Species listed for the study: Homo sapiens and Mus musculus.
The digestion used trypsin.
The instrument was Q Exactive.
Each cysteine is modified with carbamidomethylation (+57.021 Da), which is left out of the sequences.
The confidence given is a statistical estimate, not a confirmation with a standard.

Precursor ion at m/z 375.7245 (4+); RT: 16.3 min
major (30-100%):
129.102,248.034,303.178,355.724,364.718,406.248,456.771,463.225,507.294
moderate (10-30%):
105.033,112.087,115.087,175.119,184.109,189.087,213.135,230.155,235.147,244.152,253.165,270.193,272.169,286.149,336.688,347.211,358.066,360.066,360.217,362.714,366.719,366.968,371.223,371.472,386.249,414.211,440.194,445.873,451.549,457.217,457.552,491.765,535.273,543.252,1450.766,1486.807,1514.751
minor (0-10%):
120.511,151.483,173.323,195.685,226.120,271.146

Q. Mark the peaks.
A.
mz,ion
175.119,y1 +R
272.169,y2 +P
355.724,y6^2+
406.248,y7^2+ +T
456.771,y8^2+ +T
507.294,y9^2+ +T
386.249,b3 +TRK
244.152,b4^2+ +T
347.211,y6-NH3^2+
235.147,b4-H2O^2+
336.688,b6-NH3^2+
371.223,p-H2O^4+
371.472,p-NH3^4+
112.087,R-NH3 immonium

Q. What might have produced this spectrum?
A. TRKTTTTPGRKPR
Confidence: almost certain

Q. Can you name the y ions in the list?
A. y1, y2, y6, y7, y8 and y9.

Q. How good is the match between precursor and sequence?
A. The m/z calculates to 375.7246, so the error is -0.2 ppm.

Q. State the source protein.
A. High mobility group protein HMG-I/HMG-Y (HMGA1, P17096, Homo sapiens), residues 72 to 84.